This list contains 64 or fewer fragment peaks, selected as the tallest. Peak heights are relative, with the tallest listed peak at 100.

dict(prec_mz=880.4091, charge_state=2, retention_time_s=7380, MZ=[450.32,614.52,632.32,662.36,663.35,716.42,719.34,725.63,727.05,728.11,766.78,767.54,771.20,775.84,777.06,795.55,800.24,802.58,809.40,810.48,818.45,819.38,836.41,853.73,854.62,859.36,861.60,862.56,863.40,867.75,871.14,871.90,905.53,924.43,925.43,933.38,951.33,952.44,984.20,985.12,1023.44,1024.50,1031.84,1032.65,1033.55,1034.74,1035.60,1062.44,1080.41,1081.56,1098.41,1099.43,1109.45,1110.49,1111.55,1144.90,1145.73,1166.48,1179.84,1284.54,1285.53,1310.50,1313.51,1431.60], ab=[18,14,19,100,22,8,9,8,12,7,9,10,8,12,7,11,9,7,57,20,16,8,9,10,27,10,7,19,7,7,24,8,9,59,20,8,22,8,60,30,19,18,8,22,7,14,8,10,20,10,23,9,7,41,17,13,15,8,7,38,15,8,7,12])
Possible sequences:
* GLGTFC[Propionamide]SVDFPDGAFR | high
Share of listed intensity explained: 57%; Stretches of unproven order: G1-L2, P11-D12, G13-R16
Peak labels: [(450.32, "y4"), (632.32, "b6-H2O"), (662.36, "y6"), (663.35, "y6 13C"), (716.42, "y12^2+"), (719.34, "b7-H2O"), (766.78, "y13^2+"), (795.55, "y14^2+"), (809.40, "y7"), (810.48, "y7 13C"), (818.45, "b8-H2O"), (836.41, "b8"), (924.43, "y8"), (925.43, "y8 13C"), (933.38, "b9-H2O"), (951.33, "b9"), (952.44, "b9 13C"), (1023.44, "y9"), (1080.41, "b10-H2O"), (1081.56, "b10-H2O 13C"), (1098.41, "b10"), (1099.43, "b10 13C"), (1110.49, "y10"), (1111.55, "y10 13C"), (1284.54, "y11"), (1285.53, "y11 13C"), (1310.50, "b12"), (1431.60, "y12")]

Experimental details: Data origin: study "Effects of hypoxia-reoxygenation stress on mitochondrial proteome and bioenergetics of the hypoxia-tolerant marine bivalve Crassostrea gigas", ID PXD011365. Sampled organism(s): Magallana gigas. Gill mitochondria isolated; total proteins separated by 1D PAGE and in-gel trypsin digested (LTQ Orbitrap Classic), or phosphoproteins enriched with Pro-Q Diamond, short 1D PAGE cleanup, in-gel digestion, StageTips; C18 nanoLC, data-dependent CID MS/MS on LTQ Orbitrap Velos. Recorded for this sample: material: gill mitochondria; extract: phosphoprotein-enriched mitochondrial proteins. The peptides come from proteins digested with trypsin. Fragmentation: CID. Expect fragment mass errors of up to 0.5 m/z.